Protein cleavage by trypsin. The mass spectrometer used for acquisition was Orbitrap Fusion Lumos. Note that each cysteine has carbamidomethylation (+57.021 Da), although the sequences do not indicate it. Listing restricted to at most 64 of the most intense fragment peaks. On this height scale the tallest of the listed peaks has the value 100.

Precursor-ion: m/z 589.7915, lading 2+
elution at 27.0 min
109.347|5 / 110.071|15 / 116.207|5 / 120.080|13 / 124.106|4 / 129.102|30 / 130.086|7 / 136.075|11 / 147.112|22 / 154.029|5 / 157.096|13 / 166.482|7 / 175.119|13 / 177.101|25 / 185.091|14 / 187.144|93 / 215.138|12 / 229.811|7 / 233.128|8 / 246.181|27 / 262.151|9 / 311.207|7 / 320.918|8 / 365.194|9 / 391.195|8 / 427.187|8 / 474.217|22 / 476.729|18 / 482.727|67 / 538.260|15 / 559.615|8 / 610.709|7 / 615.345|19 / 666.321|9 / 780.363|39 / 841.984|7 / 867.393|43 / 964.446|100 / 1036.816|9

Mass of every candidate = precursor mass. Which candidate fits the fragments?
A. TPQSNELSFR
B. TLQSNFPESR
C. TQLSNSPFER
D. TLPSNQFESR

TLPSNQFESR, choice D. For the b and y ions, the match counts are 1 for A, 6 for B, 1 for C and 10 for D.

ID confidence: confident, 99%
Annotated peaks: {"120.080": "immonium F", "157.096": "int. PS-CO", "175.119": "y1", "185.091": "int. PS", "187.144": "a2", "215.138": "b2", "262.151": "y2", "391.195": "y3", "474.217": "y8-NH3²⁺", "482.727": "y8²⁺", "538.260": "y4", "666.321": "y5", "780.363": "y6", "867.393": "y7", "964.446": "y8"}